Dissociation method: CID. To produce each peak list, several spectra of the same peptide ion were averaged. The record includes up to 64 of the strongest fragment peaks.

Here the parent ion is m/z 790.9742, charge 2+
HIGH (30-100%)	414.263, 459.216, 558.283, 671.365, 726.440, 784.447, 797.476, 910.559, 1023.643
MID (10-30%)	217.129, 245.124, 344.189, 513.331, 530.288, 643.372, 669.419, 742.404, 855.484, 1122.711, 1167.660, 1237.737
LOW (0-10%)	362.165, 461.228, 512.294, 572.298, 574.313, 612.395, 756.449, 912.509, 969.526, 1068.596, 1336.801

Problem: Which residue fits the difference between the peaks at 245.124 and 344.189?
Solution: The peaks are 99.065 apart, matching valine (V) with residue mass 99.068.

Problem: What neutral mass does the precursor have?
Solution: The neutral mass is 1579.934 Da, from (m/z − 1.00728) × 2.

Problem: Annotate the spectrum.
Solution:
414.26,y4
513.33,y5 +V
612.40,y6 +V
669.42,y7 +G
726.44,y8 +G
797.48,y9 +A
910.56,y10 +I
1023.64,y11 +L
1122.71,y12 +V
1237.74,y13 +D
1336.80,y14 +V
245.12,b2 +PF
344.19,b3 +V
459.22,b4 +D
558.28,b5 +V
671.37,b6 +L
784.45,b7 +I
855.48,b8 +A
912.51,b9 +G
969.53,b10 +G
1068.60,b11 +V
1167.66,b12 +V
217.13,a2
530.29,a5
643.37,a6
756.45,a7
362.17,int(FVD)
461.23,int(FVDV)

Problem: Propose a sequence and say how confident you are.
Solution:
* PFVDVLIAGGVVPGIK, confident, 99%

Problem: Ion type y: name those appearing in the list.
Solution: y4, y5, y6, y7, y8, y9, y10, y11, y12, y13 and y14.

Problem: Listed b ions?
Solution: b2, b3, b4, b5, b6, b7, b8, b9, b10, b11 and b12.

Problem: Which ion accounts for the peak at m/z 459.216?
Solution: m/z 459.216 is assigned as b4, that is, the first 4 residues (PFVD), charge 1+.